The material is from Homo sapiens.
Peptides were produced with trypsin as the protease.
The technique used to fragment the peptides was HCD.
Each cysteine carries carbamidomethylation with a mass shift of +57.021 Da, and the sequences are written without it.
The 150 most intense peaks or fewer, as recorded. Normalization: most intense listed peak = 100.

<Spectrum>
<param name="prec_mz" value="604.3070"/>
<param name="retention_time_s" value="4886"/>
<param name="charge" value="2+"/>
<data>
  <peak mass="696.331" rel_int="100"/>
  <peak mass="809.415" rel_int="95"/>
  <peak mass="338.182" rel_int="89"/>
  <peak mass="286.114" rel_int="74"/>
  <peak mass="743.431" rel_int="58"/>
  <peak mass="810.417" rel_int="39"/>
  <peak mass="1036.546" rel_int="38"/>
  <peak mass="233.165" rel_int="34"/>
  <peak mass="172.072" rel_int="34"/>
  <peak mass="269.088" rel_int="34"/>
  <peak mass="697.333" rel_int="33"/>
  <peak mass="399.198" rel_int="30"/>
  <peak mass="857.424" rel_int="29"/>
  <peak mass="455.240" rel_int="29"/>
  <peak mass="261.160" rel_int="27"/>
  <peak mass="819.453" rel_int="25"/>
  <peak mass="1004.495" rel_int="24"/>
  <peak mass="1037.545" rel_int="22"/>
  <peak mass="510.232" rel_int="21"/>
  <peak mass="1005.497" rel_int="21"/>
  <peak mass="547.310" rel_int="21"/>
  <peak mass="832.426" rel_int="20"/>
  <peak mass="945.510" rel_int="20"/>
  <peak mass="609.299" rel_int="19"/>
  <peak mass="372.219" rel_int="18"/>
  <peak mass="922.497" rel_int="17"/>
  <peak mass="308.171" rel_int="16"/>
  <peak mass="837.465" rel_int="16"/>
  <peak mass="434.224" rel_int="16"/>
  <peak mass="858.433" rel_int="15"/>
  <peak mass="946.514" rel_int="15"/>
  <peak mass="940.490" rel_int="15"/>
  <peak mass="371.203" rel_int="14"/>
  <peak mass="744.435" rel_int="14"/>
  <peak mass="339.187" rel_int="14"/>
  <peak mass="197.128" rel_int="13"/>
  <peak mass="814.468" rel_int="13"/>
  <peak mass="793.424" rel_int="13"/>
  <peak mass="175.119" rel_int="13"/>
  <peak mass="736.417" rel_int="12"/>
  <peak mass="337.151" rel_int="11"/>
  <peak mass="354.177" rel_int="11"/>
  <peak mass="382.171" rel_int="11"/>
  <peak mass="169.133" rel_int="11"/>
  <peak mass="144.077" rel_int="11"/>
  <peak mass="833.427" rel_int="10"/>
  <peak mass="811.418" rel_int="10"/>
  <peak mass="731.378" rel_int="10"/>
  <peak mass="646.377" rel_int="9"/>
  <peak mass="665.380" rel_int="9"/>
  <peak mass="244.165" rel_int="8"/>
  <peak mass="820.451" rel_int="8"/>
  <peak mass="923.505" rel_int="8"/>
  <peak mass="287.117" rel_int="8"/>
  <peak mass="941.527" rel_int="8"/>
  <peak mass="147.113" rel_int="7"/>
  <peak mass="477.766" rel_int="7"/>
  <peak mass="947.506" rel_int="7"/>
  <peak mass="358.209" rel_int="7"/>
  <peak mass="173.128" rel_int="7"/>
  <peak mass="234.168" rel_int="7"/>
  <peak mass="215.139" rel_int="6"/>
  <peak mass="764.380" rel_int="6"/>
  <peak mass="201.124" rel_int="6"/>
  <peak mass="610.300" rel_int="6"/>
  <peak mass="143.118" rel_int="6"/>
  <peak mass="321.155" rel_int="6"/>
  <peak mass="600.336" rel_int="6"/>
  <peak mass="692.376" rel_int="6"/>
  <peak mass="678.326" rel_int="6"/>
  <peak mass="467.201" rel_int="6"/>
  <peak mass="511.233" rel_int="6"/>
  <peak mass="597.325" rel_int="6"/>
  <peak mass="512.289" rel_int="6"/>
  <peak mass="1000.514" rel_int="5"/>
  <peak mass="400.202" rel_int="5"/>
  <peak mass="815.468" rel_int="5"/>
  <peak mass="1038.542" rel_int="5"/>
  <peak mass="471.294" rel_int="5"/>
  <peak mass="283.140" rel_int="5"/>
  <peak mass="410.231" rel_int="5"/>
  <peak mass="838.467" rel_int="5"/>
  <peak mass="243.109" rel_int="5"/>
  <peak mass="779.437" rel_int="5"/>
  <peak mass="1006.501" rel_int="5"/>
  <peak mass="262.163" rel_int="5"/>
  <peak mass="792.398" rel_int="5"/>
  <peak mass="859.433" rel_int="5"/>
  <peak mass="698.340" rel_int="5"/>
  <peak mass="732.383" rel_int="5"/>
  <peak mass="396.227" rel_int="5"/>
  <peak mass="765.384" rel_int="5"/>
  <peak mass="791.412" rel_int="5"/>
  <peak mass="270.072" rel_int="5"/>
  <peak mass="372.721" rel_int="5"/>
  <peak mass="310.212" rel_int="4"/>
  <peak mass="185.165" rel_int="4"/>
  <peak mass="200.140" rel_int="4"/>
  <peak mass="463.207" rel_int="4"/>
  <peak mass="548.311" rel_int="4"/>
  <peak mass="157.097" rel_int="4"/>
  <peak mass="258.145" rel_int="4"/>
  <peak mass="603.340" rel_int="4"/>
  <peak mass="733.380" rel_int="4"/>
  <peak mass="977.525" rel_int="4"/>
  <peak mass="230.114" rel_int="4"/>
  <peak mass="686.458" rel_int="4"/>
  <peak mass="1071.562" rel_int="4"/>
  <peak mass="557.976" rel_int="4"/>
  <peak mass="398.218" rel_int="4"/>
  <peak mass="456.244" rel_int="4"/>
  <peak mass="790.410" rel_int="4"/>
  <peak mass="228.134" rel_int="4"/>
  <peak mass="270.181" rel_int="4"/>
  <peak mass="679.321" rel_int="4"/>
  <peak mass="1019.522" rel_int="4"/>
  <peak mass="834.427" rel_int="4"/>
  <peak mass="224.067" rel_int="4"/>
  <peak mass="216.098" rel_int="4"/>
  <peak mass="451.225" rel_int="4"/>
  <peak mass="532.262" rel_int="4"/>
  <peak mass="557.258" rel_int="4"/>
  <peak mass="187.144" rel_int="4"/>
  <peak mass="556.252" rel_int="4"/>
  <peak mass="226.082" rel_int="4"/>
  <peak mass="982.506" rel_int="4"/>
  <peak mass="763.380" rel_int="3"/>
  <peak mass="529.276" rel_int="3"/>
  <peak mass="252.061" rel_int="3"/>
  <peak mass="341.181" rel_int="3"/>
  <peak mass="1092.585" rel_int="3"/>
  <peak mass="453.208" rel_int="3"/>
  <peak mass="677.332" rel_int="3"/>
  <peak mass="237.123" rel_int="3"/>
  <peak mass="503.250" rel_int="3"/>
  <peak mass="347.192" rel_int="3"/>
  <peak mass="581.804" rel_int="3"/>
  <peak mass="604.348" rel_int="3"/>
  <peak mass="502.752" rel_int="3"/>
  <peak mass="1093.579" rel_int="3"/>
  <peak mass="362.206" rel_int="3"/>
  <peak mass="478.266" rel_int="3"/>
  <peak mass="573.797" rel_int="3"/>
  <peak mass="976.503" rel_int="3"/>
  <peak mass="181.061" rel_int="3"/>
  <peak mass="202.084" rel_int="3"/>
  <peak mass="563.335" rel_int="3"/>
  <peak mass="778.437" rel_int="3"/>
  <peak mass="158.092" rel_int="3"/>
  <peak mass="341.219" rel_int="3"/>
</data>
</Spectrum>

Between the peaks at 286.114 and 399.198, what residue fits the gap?
It works out to 113.084, which fits leucine or isoleucine (L/I) (residue mass 113.084).

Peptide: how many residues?
The peptide has 10 residues.

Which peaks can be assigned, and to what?
a1 at 144.077, internal VG at 157.097, y1-NH3 at 158.092, b1 at 172.072, internal LS-CO at 173.128, y1 at 175.119, internal NL-CO at 200.140, internal LS at 201.124, internal NL at 228.134, b2-NH3 at 269.088, b2 at 286.114, b2 13C at 287.117, y2-NH3 at 321.155, y2 at 338.182, y2 13C at 339.187, internal NLL at 341.219, a3 at 371.203, b3-NH3 at 382.171, b3 at 399.198, b3 13C at 400.202, y3 at 453.208, y4 at 510.232, y4 13C at 511.233, y5 at 609.299, y5 13C at 610.300, y6-H2O at 678.326, y6 at 696.331, y6 13C at 697.333, y6 13C2 at 698.340, y7 at 809.415, y7 13C at 810.417, y7 13C2 at 811.418, y8 at 922.497, y8 13C at 923.505, y9-NH3 at 1019.522, y9 at 1036.546, y9 13C at 1037.545, y9 13C2 at 1038.542

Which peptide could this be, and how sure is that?
1) (carb)-QNLLSVGDYR, 0.99
Further peaks fit a co-eluting peptide: LFLTMEINPK/2 at m/z 603.33, with y1 at 147.113, y2 at 244.165, b2 at 261.160, y3 at 358.209, y4 at 471.294, y5 at 600.336, y6 at 731.378, y7 at 832.426, y8 at 945.510